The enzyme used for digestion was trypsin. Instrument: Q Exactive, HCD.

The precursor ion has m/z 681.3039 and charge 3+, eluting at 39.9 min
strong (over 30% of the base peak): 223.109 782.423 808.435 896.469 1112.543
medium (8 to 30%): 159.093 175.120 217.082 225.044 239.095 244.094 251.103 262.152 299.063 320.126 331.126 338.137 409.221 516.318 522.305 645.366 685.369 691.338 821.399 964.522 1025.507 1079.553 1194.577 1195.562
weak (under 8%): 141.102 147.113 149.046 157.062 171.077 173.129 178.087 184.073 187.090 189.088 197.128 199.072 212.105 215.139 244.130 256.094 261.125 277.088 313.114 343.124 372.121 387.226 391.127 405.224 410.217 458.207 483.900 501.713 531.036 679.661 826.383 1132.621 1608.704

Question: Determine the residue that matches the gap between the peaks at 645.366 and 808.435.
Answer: For a gap of 163.069, the match is tyrosine (Y), with residue mass 163.063.

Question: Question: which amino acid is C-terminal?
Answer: Lysine, symbol K.

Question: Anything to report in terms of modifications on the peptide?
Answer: Yes; oxidation on M4.

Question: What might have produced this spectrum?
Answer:
  GGEM[Oxidation]GDVWDDGVYENVRK (prob. 99%)

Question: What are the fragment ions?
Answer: 147.113: y1, 159.093: immonium W, 244.094: b3, 391.127: b4, 516.318: y4, 645.366: y5, 808.435: y6, 826.383: y14 2+, 964.522: y8, 1079.553: y9, 1194.577: y10

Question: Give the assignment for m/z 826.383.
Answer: The ion y14 2+ gives the peak at m/z 826.383; it corresponds to the last 14 residues (GDVWDDGVYENVRK), charge 2+.

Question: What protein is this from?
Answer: Thiohydroximate-O-sulfate sulfur/sulfate-lyase (nitrile-forming) NSP1 (NSP1, Q9SDM9, Arabidopsis thaliana), residues 9 to 26 (other genes whose proteins hold it: 2).